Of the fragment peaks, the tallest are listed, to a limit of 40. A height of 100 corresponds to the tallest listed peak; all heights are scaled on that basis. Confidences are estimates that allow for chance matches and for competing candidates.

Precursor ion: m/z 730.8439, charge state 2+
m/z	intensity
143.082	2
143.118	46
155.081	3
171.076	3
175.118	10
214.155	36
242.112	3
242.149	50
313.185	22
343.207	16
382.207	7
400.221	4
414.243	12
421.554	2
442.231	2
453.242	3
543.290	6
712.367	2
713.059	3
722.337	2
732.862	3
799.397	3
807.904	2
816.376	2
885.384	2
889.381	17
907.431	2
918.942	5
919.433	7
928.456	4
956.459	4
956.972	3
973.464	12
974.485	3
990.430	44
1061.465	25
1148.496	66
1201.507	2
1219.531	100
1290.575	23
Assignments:
175.118: y1 +R
343.207: y3 +PA
414.243: y4 +A
543.290: y5 +E
889.381: y8 +C(+57.02)GE
990.430: y9 +T
1061.465: y10 +A
1148.496: y11 +S
1219.531: y12 +A
1290.575: y13 +A
242.149: b2 +(+57.02)-IA
313.185: b3 +A
400.221: b4 +S
1201.507: y12-H2O
382.207: b4-H2O
453.242: b5-H2O
143.118: a1
214.155: a2
722.337: p-NH3++
143.082: AA internal
Peptide: (+57.02)-IAASATC(+57.02)GEEAPAR (moderate)
Neutral mass: 1459.673 Da

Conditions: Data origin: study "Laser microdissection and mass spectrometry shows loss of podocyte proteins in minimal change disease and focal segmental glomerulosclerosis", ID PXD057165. The sample derives from Homo sapiens. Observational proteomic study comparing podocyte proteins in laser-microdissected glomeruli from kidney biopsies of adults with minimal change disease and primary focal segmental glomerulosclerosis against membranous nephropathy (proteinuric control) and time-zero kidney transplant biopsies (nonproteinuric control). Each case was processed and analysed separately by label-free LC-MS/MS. Experimental condition: material: kidney glomeruli (laser-microdissected, FFPE biopsy); clinical group: membranous nephropathy. Digestion was done with trypsin. MS used: Q Exactive.